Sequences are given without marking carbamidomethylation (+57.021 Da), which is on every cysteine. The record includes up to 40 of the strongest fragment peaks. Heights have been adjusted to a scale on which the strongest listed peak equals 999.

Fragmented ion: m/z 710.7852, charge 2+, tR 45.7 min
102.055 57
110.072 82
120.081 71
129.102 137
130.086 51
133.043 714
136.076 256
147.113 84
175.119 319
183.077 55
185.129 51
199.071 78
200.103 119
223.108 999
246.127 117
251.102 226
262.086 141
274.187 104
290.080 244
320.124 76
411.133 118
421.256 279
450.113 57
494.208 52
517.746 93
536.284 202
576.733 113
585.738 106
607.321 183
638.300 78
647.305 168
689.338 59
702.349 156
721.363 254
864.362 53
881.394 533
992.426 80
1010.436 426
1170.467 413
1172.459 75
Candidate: SYCECNADFVR
Conf.: 0.99
Chemical formula: C58H85N17O21S2 | Mass error: +0.8 ppm | Bond coverage: 9 of 10 | Source protein: High cysteine membrane protein Group 1 (GL50803_0016318, A8BEV3) | Protein positions: 797-807 | Taxon: Giardia intestinalis | Precursor neutral mass: 1419.556 Da
Peak assignments:
102.055 57 imm E
110.072 82 unassigned
120.081 71 imm F
129.102 137 unassigned
130.086 51 unassigned
133.043 714 imm C(cam)
136.076 256 imm Y
147.113 84 unassigned
175.119 319 y1
183.077 55 unassigned
185.129 51 unassigned
199.071 78 unassigned
200.103 119 unassigned
223.108 999 a2
246.127 117 unassigned
251.102 226 b2
262.086 141 CE-CO internal
274.187 104 y2
290.080 244 CE internal
320.124 76 unassigned
411.133 118 b3
421.256 279 y3
450.113 57 CEC internal
494.208 52 unassigned
517.746 93 unassigned
536.284 202 y4
576.733 113 y9-H2O++
585.738 106 y9++
607.321 183 y5
638.300 78 unassigned
647.305 168 unassigned
689.338 59 unassigned
702.349 156 unassigned
721.363 254 y6
864.362 53 y7-NH3
881.394 533 y7
992.426 80 y8-H2O
1010.436 426 y8
1170.467 413 y9
1172.459 75 unassigned

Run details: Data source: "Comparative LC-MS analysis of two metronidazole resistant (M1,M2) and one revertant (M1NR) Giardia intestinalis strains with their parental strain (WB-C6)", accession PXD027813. organism=Giardia lamblia ATCC 50803. Proteomic comparison of two UV-mutagenesis-derived, in vitro selected metronidazole-resistant Giardia intestinalis lines (M1, M2) and a spontaneous sensitive revertant (M1NR) with their parental line WB-C6, to find changes underlying metronidazole resistance. Four replicates per line were grown without metronidazole; M1 was also grown with 20 µM metronidazole. Proteins were subjected to digestion with trypsin. The measurements used Q Exactive Plus as the mass spectrometer and HCD for fragmentation.